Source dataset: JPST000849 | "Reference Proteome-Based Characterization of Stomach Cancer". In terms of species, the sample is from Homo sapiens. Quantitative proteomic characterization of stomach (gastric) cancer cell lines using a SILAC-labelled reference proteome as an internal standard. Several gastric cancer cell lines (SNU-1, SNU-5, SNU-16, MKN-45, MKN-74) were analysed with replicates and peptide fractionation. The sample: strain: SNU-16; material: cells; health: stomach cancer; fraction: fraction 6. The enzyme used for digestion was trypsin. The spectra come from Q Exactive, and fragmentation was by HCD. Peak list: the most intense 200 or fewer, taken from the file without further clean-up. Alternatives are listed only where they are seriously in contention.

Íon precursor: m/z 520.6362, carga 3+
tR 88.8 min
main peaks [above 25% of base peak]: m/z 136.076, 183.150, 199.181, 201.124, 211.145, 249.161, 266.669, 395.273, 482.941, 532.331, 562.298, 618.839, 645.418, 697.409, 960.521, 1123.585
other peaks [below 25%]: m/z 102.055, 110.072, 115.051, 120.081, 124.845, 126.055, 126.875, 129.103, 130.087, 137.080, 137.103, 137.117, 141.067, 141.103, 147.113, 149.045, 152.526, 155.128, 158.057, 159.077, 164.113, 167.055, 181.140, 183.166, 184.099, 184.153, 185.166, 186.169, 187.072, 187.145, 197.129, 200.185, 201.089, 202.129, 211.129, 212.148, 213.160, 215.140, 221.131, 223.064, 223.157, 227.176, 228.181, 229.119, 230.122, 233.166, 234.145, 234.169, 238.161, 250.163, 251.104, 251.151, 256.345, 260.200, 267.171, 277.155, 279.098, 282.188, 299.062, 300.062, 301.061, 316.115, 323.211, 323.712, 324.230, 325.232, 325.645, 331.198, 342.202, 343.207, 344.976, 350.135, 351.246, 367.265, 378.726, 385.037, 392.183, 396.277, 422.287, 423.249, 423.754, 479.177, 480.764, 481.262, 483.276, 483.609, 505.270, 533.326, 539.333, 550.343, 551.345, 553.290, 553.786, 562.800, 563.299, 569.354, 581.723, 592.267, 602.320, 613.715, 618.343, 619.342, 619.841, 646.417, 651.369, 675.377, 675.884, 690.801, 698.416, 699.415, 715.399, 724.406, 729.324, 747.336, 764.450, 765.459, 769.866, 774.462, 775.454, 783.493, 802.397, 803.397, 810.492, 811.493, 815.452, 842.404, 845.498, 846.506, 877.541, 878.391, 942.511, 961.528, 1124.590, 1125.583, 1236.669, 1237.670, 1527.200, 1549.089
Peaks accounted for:
y1 181.140
y2 282.188
y3 395.273
y4 532.331
y4^2 266.669
y5 645.418
y5^2 323.211
y6 774.462
y7 845.498
y7^2 423.249
y8 960.521
y8^2 480.764
y9 1123.585
y9^2 562.298
y10 1236.669
y10^2 618.839
y11^2 675.377
y12^3 482.941
b2 211.145
b3 324.230
b6 715.399
y1-NH3 164.113
y6-H2O^2 378.726
y8-H2O 942.511
y9-H2O^2 553.290
a2 183.150
int DA-CO 159.077
int DA 187.072
int LT-CO 187.145
int LT-H2O 197.129
int LL-CO 199.181
int AE 201.089
int LT 215.140
int IH-CO 223.157
int LL 227.176
int LY-CO 249.161
int YD-CO 251.104
int IH 251.151
int LY 277.155
int YD 279.098
int DAE 316.115
int YDA 350.135
int LYD 392.183
int YDAE 479.177
int LLYD 505.270
int PLLYD 602.320
E immonium 102.055
H immonium 110.072
Y immonium 136.076
Y immonium 13C 137.080
a2 13C 184.153
int LL-CO 13C 200.185
b2 13C 212.148
int LL 13C 228.181
int LY-CO 13C 250.163
y4^2 13C 267.171
y5^2 13C 323.712
b3 13C 325.232
y3 13C 396.277
y7^2 13C 423.754
y8^2 13C 481.262
y12^3 13C 483.276
y12^3 13C2 483.609
y9^2 13C 562.800
y9^2 13C2 563.299
y10^2 13C 619.342
y10^2 13C2 619.841
y5 13C 646.417
y11^2 13C 675.884
y7 13C 846.506
y8 13C 961.528
y9 13C 1124.590
y10 13C 1237.670
Peptide: IPLLYDAEIHLTR(+6)
Certainty: 99%
Could also be: none in contention
Mods: a heavy SILAC label on R13; Elemental formula: C66[13C]6H116N18O20; Theoretical neutral mass: 1558.8815 Da; Error: +3.4 ppm; Backbone bonds with an ion: 12 of 12; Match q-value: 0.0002; From protein: Integrin alpha-2 (ITGA2, P17301); Protein positions: 930-942